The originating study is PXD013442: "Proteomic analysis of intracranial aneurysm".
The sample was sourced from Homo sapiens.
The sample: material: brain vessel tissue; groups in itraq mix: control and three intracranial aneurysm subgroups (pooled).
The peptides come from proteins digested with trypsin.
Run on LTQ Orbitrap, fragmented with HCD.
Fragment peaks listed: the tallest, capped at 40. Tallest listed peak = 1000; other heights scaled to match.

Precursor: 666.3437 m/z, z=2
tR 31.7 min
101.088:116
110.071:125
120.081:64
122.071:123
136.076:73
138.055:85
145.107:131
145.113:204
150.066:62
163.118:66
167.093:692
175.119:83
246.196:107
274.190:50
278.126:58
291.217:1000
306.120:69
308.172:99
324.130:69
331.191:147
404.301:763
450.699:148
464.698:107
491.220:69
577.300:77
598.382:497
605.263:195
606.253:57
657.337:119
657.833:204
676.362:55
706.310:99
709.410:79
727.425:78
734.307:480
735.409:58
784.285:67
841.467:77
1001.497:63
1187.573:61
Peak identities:
| m/z | ion |
|---|---|
| 110.071 | imm. H |
| 274.190 | y1-NH3 |
| 291.217 | y1 |
| 306.120 | internal-EH(+57.02)-H2O |
| 308.172 | internal-H(+57.02)L |
| 324.130 | internal-EH(+57.02) |
| 331.191 | b1 |
| 404.301 | y2 |
| 464.698 | b5(2+) |
| 491.220 | b2 |
| 598.382 | y3 |
| 605.263 | b3 |
| 657.337 | prec-H2O(2+) |
| 657.833 | prec-NH3(2+) |
| 706.310 | a4 |
| 709.410 | y4-H2O |
| 727.425 | y4 |
| 734.307 | b4 |
| 841.467 | y5 |
| 1001.497 | y6 |
Shortlist: {"(+144.10)-WC(+57.02)NEH(+57.02)LK(+144.10)": "90%"}
Mods: an iTRAQ 4-plex tag on the N-terminus, carbamidomethylation on C2, carbamidomethylation on H5 and an iTRAQ 4-plex tag on K7; Elemental formula: C53[13C]6H90N16[15N]2O15S; Monoisotopic mass: 1330.6696 Da; Precursor mass error: +2.5 ppm; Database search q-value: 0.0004; Stretches of unproven order: none